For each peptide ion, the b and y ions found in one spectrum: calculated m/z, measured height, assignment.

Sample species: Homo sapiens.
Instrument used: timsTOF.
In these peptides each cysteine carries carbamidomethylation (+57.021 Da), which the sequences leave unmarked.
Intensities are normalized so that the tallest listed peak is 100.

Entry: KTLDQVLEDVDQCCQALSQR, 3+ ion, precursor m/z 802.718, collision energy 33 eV
303.178 32 y2
390.210 40 y3
399.740 54 b7++
431.714 59 y7++
458.261 65 b4
464.261 49 b8++
503.294 71 y4
511.729 13 y8++
521.774 56 b9++
574.331 60 y5
575.758 43 y9++
586.320 60 b5
628.822 41 b11++
682.806 51 y11++
685.388 35 b6
692.851 36 b12++
702.389 100 y6
740.319 57 y12++
772.867 35 b13++
798.472 73 b7
852.882 43 b14++
861.383 57 y14++
862.420 13 y7
916.911 51 b15++
927.515 56 b8
952.430 28 b16++
1008.972 46 b17++
1022.451 43 y8
1042.542 38 b9
1052.488 19 b18++
1141.610 30 b10
1150.509 49 y9
1256.637 32 b11
1265.536 20 y10

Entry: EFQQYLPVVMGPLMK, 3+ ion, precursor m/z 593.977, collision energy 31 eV
278.153 89 y2
405.177 96 b3
486.274 100 y9++
533.235 54 b4
545.312 75 y5
676.352 84 y6
696.299 48 b5
775.420 72 y7
809.383 40 b6
874.489 27 y8
971.542 81 y9
1084.626 9 y10

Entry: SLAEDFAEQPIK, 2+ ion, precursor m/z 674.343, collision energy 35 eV
201.123 11 b2
272.160 31 b3
357.250 100 y3
401.203 62 b4
485.308 43 y4
516.230 64 b5
614.351 18 y5
663.298 20 b6
685.388 5 y6
734.336 36 b7
832.456 59 y7
947.483 59 y8
991.437 27 b9
1076.526 65 y9
1147.563 34 y10

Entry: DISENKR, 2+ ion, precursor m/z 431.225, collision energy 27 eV
175.119 3 y1
303.214 3 y2
316.150 3 b3
417.257 10 y3
546.299 20 y4
633.331 100 y5
687.331 3 b6
746.416 2 y6

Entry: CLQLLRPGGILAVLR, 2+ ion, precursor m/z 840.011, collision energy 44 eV
387.271 59 y3
515.265 100 b4
628.349 29 b5
784.450 45 b6
895.572 96 y9
1108.630 32 b10
1221.714 23 b11

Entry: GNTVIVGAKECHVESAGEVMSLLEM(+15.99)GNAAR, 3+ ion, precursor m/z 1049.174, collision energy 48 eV
488.258 53 y5
584.340 54 b6
826.393 73 y16++
890.914 66 y17++
990.504 80 y9
1208.576 23 y11
1217.562 100 y22++
1281.591 73 y24++